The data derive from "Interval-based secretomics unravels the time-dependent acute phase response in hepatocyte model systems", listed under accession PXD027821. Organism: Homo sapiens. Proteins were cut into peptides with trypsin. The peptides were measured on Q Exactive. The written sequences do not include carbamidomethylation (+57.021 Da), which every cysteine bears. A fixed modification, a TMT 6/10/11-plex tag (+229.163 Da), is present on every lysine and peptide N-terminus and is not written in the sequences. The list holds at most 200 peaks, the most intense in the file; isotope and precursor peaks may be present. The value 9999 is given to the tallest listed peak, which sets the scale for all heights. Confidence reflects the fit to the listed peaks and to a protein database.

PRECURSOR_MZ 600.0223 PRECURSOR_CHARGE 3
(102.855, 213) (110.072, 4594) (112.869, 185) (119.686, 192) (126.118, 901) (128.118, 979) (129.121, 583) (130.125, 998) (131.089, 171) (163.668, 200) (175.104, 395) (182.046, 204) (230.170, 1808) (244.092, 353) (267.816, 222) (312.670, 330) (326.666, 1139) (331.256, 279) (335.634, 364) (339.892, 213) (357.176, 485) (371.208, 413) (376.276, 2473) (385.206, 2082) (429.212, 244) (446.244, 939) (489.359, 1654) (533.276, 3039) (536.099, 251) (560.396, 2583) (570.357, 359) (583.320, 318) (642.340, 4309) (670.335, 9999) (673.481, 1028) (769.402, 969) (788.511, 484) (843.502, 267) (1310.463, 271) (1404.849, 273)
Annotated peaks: y1 +K at 376.276, y2 +L at 489.359, y3 +A at 560.396, y4 +I at 673.481, y5 +D at 788.511, b2 +SE at 446.244, b3 +S at 533.276, b4 +H at 670.335, b5 +V at 769.402, b5++ at 385.206, b4-H2O++ at 326.666, a4 at 642.340, internal QD at 244.092, internal IQD at 357.176, imm(H) at 110.072, cleaved tag at 230.170, reporter at 126.118
Call: SESHVIQDIALK
Est. probability: 99%
Error: +2.7 ppm; Bond coverage: 9 of 11; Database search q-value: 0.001; Protein: DENN domain-containing protein 10 (DENND10, Q8TCE6); Position in protein: 293-304; Species: Homo sapiens; Stretches of unproven order: S1-E2, I6-Q7